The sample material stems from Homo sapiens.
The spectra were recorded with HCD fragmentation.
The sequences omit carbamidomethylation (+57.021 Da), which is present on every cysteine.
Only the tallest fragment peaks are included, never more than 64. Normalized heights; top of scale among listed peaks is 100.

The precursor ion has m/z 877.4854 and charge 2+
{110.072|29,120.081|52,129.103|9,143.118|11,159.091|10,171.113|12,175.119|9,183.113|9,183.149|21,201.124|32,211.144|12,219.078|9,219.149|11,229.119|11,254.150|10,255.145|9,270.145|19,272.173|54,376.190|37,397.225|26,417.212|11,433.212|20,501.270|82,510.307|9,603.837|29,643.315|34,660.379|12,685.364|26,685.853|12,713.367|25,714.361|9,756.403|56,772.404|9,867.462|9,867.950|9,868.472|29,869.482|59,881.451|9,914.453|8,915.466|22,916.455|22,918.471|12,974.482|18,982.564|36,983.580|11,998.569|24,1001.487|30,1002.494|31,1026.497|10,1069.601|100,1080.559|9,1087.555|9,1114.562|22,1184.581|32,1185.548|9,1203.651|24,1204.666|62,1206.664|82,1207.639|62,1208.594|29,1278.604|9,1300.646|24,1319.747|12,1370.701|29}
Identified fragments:
* 175.119 = y1
* 272.173 = y2
* 643.315 = y5
* 756.403 = y6
* 869.482 = y7
* 982.564 = y8
* 1069.601 = y9
* 1206.664 = y10
* 603.837 = y10^2
* 1319.747 = y11
* 660.379 = y11^2
* 201.124 = b2
* 685.364 = b6
* 772.404 = b7
* 998.569 = b9
* 255.145 = y2-17
* 183.113 = b2-18
* 270.145 = b3-18
* 417.212 = b4-18
* 867.462 = b8-18
* 868.472 = prec-18^2
* 110.072 = H immonium
* 120.081 = F immonium
Top hit: VTSFLHSLIIQNEPR (prob. 99%)
Chemical formula: C79H128N22O23
Error: +2.3 ppm
Share of listed intensity explained: 47%
Bonds covered: 10 of 14
Protein's organism: Homo sapiens
Order not shown by the fragments: V1-T2, S3-F4, Q11-E13